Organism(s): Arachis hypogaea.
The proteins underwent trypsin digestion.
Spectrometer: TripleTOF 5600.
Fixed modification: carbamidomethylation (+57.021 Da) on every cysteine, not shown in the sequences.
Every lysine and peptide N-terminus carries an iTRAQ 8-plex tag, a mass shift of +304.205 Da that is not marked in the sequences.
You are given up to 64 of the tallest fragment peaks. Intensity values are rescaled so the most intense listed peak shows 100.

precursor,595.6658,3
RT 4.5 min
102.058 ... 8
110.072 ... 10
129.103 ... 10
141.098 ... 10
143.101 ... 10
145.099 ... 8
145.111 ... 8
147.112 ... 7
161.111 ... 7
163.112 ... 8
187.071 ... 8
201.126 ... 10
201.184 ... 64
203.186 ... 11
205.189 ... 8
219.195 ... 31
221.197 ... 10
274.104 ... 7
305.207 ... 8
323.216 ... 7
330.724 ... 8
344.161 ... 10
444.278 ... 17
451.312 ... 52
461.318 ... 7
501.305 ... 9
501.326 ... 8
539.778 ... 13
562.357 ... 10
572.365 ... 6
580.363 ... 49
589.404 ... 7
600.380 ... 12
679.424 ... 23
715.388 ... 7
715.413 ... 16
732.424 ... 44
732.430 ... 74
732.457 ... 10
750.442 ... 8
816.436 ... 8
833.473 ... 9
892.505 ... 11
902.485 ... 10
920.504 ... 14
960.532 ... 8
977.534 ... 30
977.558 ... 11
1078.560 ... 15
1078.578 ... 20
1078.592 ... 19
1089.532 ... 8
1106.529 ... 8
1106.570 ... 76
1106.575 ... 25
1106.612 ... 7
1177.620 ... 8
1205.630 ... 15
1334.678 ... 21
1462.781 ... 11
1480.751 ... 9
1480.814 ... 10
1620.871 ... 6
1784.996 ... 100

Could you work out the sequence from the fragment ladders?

With a charge of 3+, the precursor at m/z 595.6658 amounts to 1783.976 Da as a neutral molecule.

y ladder as read from the C-terminus, with water plus a proton (19.018) as the base:
y1 451.312: +432.294 = K(+304.21)
y2 580.363: +129.051 = E
y3 679.424: +99.061 = V
Difference between MH+ and the last y ion: 1105.56 = unidentified residues

b series, N-terminal end first, starting from the mass of a proton (1.007):
b1 461.318: +460.311 = R with the terminal +304.21
b ion 732.430: +271.112 = a gap (could be D + R, in either order)
b ion 833.473: +101.043 = T
b ion 920.504: +87.031 = S
b ion 977.534: +57.030 = G
b ion 1106.575: +129.041 = E
b ion 1205.630: +99.055 = V
b ion 1334.678: +129.048 = E
Taking water and the last b ion from MH+ leaves 432.29 = K(+304.21)

What the steps support is R[271.112 Da]TSGEVEK; they leave the rest open.

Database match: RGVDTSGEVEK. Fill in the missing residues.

- GVD: calculated 271.117, observed 271.112
The peptide's calculated mass is 1783.989 Da.

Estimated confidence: firm, 99%
Peak assignments: internal-SGE at 274.10 | y1 at 451.31 | b1 at 461.32 | b2-NH3 at 501.31 | y2-H2O at 562.36 | y2 at 580.36 | a3 at 589.40 | b3-NH3 at 600.38 | y3 at 679.42 | b4-NH3 at 715.41 | b4 at 732.43 | b5-NH3 at 816.44 | b5 at 833.47 | a6 at 892.51 | b6-H2O at 902.49 | b6 at 920.50 | b7 at 977.53 | a8 at 1078.58 | b8-NH3 at 1089.53 | b8 at 1106.58 | b9 at 1205.63 | b10 at 1334.68 | precursor at 1785.00